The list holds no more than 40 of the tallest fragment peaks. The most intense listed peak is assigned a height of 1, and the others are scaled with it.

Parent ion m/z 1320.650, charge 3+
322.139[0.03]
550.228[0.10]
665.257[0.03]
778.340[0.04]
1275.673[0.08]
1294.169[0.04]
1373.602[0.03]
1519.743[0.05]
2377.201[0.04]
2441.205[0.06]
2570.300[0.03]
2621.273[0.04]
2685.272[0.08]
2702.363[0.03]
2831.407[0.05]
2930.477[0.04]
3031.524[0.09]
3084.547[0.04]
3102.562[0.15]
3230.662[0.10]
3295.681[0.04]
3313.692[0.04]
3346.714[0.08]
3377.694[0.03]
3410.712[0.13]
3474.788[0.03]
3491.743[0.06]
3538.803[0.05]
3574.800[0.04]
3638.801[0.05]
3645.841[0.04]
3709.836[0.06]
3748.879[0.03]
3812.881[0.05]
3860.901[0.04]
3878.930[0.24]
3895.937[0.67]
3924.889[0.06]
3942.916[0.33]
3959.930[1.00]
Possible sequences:
- SYAFNM(ox)KATVEDEK(me3)LQGKINDEDKQKILDKC(cam)NE 40%
- SYAFNM(ox)KATVEDEKLQGK(me3)INDEDKQKILDKC(cam)NE 40%
The doubt is over which residue is modified.
Source protein: Heat shock cognate 71 kDa protein (HSPA8, P11142)
Position in protein: 544-576
Fragment annotation for the first candidate:
3959.930	precursor
3102.562	y26
3410.712	b29
3230.662	y27
550.228	y4
3031.524	y25
3346.714	b29-CH4SO
1275.673	y10
2685.272	b23
3709.836	y31
2441.205	b21
3491.743	y29
3812.881	b32
3638.801	y30
2831.407	y23
1519.743	y12
3538.803	b30
1294.169	y21++
3313.692	y28-CH4SO
2621.273	b23-CH4SO
3084.547	y26-H2O
3645.841	y31-CH4SO
2377.201	b21-CH4SO
3574.800	y30-CH4SO
3295.681	b28
778.340	y6
2930.477	y24
2570.300	y21-NH3
322.139	b3
3748.879	b32-CH4SO
2702.363	y22
3377.694	y28
665.257	y5
1373.602	b12

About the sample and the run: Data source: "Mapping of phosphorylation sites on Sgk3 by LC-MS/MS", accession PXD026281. Organism of origin: Homo sapiens. Sample conditions: strain: HEK 293T cells (expression host); material: purified recombinant Sgk3 protein; extract: GluC digest. Digestion protease: Glu-C. Instrument = Q Exactive. Processing: isotope clusters collapsed and converted to charge 1; other peaks left as measured.